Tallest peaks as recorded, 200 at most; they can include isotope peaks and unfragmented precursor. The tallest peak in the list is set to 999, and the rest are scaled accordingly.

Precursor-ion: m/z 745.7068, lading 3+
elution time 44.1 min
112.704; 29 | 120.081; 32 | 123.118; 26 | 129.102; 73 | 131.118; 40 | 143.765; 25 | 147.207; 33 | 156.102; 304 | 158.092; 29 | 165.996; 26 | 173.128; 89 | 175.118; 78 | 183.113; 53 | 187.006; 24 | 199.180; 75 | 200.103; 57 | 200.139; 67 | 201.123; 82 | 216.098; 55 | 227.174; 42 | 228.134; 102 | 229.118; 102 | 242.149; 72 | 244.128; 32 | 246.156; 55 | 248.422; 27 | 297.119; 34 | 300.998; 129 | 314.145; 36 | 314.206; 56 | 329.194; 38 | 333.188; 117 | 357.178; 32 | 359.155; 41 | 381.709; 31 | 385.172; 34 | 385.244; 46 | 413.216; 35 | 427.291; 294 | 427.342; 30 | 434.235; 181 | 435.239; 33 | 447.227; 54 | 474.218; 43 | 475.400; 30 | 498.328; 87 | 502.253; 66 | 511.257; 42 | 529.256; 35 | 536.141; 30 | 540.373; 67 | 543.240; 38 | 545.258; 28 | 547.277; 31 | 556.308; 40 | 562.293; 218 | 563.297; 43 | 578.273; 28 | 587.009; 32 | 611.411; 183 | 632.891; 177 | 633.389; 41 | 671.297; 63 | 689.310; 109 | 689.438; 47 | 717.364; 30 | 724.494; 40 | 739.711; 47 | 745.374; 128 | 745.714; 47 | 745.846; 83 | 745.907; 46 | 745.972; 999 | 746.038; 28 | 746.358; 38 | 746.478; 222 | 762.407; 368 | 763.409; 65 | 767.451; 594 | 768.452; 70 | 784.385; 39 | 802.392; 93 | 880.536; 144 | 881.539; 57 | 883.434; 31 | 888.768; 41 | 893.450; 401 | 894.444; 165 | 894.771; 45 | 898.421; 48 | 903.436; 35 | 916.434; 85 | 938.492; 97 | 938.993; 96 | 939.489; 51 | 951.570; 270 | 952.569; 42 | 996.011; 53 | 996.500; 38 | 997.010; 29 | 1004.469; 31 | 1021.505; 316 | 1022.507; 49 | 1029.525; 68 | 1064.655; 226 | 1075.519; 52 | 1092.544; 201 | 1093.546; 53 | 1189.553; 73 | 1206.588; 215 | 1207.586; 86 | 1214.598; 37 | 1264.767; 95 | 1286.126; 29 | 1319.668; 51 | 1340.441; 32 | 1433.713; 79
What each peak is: 158.092 y1-NH3, 175.118 y1, 200.103 internal-AQ, 200.139 internal-IN-CO, 201.123 a2, 216.098 internal-SQ, 228.134 internal-IN, 229.118 b2, 242.149 internal-QI, 246.156 y2, 314.145 internal-NAQ, 333.188 y3, 381.709 y6++, 385.172 b4-H2O, 413.216 internal-NINA, 434.235 y4, 435.239 y4 M+1, 447.227 y7++, 474.218 b5, 502.253 y8-H2O++, 511.257 y8++, 543.240 b6-H2O, 562.293 y5, 563.297 y5 M+1, 671.297 b7-H2O, 689.310 b7, 717.364 y12++, 762.407 y6, 763.409 y6 M+1, 784.385 b8-H2O, 802.392 b8, 893.450 y7, 898.421 b9-H2O, 916.434 b9, 1021.505 y8, 1022.507 y8 M+1, 1029.525 b10, 1075.519 y9-NH3, 1092.544 y9, 1093.546 y9 M+1, 1189.553 y10-NH3, 1206.588 y10, 1207.586 y10 M+1, 1214.598 b12, 1319.668 y11, 1433.713 y12
Best match: LDSSASQININAQMK(lac)QTSAR
Certainty: fair, 75%
Also possible: -
Precursor neutral mass: 2234.099 Da

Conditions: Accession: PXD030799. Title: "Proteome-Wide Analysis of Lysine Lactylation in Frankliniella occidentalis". Organism: Frankliniella sp. BIOUG14947-G11. Sample details: material: whole insect; extract: anti-lactyllysine immunoaffinity enrichment. The protease used was trypsin. MS2 spectra: HCD, acquired on Q Exactive HF.